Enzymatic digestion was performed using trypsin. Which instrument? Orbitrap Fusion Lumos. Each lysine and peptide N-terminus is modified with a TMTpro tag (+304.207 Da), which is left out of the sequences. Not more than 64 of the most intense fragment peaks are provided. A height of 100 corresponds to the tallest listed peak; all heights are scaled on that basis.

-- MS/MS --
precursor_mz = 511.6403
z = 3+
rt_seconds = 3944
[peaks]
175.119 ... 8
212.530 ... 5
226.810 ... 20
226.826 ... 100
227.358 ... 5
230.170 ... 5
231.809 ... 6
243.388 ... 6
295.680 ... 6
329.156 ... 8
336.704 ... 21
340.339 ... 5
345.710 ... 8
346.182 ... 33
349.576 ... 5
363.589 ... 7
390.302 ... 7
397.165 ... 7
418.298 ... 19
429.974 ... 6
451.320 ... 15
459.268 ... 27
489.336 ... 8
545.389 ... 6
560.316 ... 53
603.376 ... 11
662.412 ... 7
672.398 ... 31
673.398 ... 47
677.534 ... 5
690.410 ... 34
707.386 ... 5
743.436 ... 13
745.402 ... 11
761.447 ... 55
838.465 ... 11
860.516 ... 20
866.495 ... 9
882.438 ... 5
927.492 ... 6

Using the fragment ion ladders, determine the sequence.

Precursor neutral mass is 1531.899 Da (m/z 511.6403, charge state 3+).

Starting from water plus a proton (19.018), the y series reads from the C-terminus:
y1 175.119: +156.101 = R
y(n) 346.182: +171.063 = a gap, perhaps G + N
y(n) 459.268: +113.086 = L/I
y(n) 560.316: +101.048 = T
y(n) 673.398: +113.082 = L/I
Remainder from the last y ion to MH+: 859.51 = an unresolved gap

Start at 1.007 (a proton) and follow the b series from the N-terminus:
b1 418.298: +417.291 = L/I with the terminal +304.21
b2 489.336: +71.038 = A
b(n) 603.376: +114.040 = possibly N, or G + G
b(n) 690.410: +87.034 = S
b(n) 761.447: +71.037 = A
b(n) 860.516: +99.069 = V

The steps fix LA[gap 114.040]SAVLTL[gap 171.063]R, where a mass stands for residues that they leave open. L = Leu or Ile.

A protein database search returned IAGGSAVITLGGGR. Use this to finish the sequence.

114.040 = GG (calculated 114.043)
171.063 = GGG (calculated 171.064)
The peptide's calculated mass is 1531.901 Da.

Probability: 99%
Peak assignments:
- y1, 175.12
- y4-NH3, 329.16
- y4, 346.18
- a1, 390.30
- b1, 418.30
- y5, 459.27
- b2, 489.34
- y6, 560.32
- b4, 603.38
- a5, 662.41
- b5-H2O, 672.40
- y7, 673.40
- b5, 690.41
- b6-H2O, 743.44
- b6, 761.45
- b7, 860.52